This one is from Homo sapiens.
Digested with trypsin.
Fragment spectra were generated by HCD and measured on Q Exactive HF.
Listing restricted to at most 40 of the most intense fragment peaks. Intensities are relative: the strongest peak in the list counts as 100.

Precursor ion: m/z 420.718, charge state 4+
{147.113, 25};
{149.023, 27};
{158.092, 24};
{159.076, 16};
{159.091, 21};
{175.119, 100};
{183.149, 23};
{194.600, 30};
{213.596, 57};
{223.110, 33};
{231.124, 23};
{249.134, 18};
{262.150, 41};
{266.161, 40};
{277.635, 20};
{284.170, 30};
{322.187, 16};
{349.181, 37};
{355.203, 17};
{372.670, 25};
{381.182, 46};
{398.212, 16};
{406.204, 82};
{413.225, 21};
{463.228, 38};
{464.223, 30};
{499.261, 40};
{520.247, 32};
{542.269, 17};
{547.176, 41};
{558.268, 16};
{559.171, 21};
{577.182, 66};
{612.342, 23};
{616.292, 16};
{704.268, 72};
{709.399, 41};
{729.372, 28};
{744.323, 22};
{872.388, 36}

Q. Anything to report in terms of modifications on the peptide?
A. No modification to report.

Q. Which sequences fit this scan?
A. KHYEDAQVPLTNHK - 99%

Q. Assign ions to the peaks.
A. 147.113 y1, 284.170 y2, 398.212 y3, 499.261 y4, 612.342 y5, 709.399 y6, 355.203 y6²⁺, 266.161 b2, 558.268 b4, 744.323 b6, 372.670 b6²⁺, 872.388 b7, 381.182 y3-NH3, 249.134 b2-NH3

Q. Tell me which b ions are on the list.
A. b2, b4, b6 and b7.